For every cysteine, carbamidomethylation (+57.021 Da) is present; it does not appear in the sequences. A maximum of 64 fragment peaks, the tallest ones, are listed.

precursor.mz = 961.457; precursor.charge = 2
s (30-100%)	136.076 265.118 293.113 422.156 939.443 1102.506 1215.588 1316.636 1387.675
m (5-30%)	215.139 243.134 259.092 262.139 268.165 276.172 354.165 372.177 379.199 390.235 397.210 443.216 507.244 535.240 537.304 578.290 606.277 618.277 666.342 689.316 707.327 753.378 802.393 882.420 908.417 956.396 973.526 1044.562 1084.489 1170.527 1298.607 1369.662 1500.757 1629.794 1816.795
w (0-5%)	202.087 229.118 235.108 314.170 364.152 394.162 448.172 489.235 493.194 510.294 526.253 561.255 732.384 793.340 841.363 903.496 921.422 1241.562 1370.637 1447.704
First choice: YEELATLYGESEFKDK
Conf.: high, 99%
Elemental formula: C87H128N18O31
Theoretical neutral mass: 1920.8993 Da
Explained intensity: 85%
Backbone bonds with an ion: 13 of 15
Marked peaks: 262.14 y2 | 390.24 y3 | 537.30 y4 | 666.34 y5 | 753.38 y6 | 882.42 y7 | 939.44 y8 | 1102.51 y9 | 1215.59 y10 | 1316.64 y11 | 1387.68 y12 | 1500.76 y13 | 1629.79 y14 | 293.11 b2 | 422.16 b3 | 535.24 b4 | 606.28 b5 | 707.33 b6 | 1084.49 y9-H2O | 1369.66 y12-H2O | 1370.64 y12-NH3 | 689.32 b6-H2O | 802.39 b7-H2O | 265.12 a2 | 394.16 a3 | 507.24 a4 | 215.14 TL internal | 243.13 EL internal | 259.09 EE internal | 276.17 FK internal | 314.17 ELA internal | 354.17 EEL-H2O internal | 364.15 SEF internal | 372.18 EEL internal | 443.22 EELA internal | 493.19 ESEF internal | 136.08 imm(Y)

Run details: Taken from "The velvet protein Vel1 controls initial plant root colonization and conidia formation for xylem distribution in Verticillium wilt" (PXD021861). Taxon: Verticillium dahliae JR2. Recorded for this sample: strain: JR2; material: mycelium; medium: potato dextrose medium; time: 72 h growth; extract: GFP-Trap affinity pull-down. The protein sample was treated with trypsin for digestion. Spectrometer: Q Exactive HF. Peaks come from MaxQuant's processed lists, in which most multiply charged fragments are given as 1+.